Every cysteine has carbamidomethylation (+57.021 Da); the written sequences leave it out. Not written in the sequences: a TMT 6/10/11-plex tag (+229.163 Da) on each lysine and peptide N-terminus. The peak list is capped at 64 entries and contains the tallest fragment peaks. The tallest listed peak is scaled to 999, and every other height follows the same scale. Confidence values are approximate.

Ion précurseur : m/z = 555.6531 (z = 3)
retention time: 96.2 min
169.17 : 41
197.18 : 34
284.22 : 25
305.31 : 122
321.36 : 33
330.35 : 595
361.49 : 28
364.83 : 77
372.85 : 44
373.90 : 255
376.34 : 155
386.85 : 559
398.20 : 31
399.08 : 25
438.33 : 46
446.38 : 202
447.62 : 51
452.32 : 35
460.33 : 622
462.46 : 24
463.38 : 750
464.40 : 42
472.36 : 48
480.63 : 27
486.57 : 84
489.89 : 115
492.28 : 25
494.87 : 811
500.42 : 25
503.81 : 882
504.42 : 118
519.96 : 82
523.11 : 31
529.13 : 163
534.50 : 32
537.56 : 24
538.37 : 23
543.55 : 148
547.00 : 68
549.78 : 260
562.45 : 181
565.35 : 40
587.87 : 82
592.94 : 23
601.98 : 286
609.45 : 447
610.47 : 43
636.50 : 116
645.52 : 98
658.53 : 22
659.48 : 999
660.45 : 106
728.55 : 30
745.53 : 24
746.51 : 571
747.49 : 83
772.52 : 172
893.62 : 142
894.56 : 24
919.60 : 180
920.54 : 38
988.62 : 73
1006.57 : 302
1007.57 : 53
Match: IEHYFSPVSK
Probability: 99%
PTMs: only the fixed ones | Chemical formula: C73[13C]8H123N15[15N]2O20 | Calculated mass: 1663.9339 Da | Neutral mass: 1663.937 Da | Stretches of unproven order: I1-E2
Peak labels:
305.31 → b3 2+
330.35 → y4 2+
364.83 → y5-H2O 2+
373.90 → y5 2+
376.34 → y1
386.85 → b4 2+
438.33 → y6-H2O 2+
446.38 → y2-NH3
460.33 → b5 2+
463.38 → y2
464.40 → y2 iso1
472.36 → b2
494.87 → b6-H2O 2+
503.81 → b6 2+
519.96 → y7-H2O 2+
529.13 → y7 2+
543.55 → b7-H2O 2+
549.78 → precursor-H2O 3+
562.45 → y3
601.98 → b8 2+
609.45 → b3
610.47 → b3 iso1
636.50 → b9-H2O 2+
645.52 → b9 2+
659.48 → y4
660.45 → y4 iso1
728.55 → y5-H2O
746.51 → y5
747.49 → y5 iso1
772.52 → b4
893.62 → y6
894.56 → y6 iso1
919.60 → b5
920.54 → b5 iso1
988.62 → b6-H2O
1006.57 → b6
1007.57 → b6 iso1

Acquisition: This one is from Homo sapiens. The sample: run type: fraction series; strain: Jurkat; material: cells; health: T-cell acute lymphoblastic leukemia cell line; time: 4 hours; tmt channels: vehicle (DMSO) x3, ALV1 1 µM, ALV2 1 µM; fraction: 20. Protease for the digest: trypsin. The measurements used Orbitrap Fusion Lumos as the mass spectrometer and CID for fragmentation. MS2 resolution: low (0.5 m/z tolerance).